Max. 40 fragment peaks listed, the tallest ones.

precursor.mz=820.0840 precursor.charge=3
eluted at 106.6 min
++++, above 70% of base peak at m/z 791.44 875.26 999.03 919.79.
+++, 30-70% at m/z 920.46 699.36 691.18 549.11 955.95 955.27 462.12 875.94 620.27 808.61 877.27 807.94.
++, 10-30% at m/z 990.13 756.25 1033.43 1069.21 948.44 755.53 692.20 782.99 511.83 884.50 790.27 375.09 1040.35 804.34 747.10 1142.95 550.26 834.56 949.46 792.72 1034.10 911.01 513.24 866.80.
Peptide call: (+229.16)-GALQDGPTADANGLASVAASSAER
P(correct): 90%
Modified residues: a TMT 6/10/11-plex tag on the N-terminus
Molecular formula: C98[13C]4H169N30[15N]O39
Error: +0.1 ppm
Matched intensity: 71%
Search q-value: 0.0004
Protein match: [F-actin]-monooxygenase MICAL3 (Mical3, Q8CJ19)
Protein positions: 843-866
Species: Mus musculus
Order not shown by the fragments: G1-A9, D10-G13, A22-E23
Fragment ions:
375.09	y_3
462.12	y_4
549.11	y_5
620.27	y_6
691.18	y_7
790.27	y_8
877.27	y_9
948.44	y_10
1040.35	b_9
699.36	b_13 2+
756.25	b_14 2+
791.44	b_15 2+
884.50	b_17 2+
919.79	b_18 2+
955.95	b_19 2+
999.03	b_20 2+
1142.95	b_23 2+
875.26	b_17-H2O 2+
911.01	b_18-H2O 2+
990.13	b_20-H2O 2+
1033.43	b_21-H2O 2+
1069.21	b_22-H2O 2+
550.26	y_5 iso1
692.20	y_7 iso1
949.46	y_10 iso1

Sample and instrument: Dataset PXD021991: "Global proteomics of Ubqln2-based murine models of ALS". Species in the dataset: Homo sapiens and Mus musculus. Sample details: material: hippocampus; tmt channels: Ubqln2 knockout and wild type littermates mixed; method: TMT10-plex SPS-MS3, Orbitrap Fusion; fraction: 10. Enzyme used for proteolysis: trypsin. Tandem mass spectra were obtained by CID. Fragment tolerance: 0.5 m/z.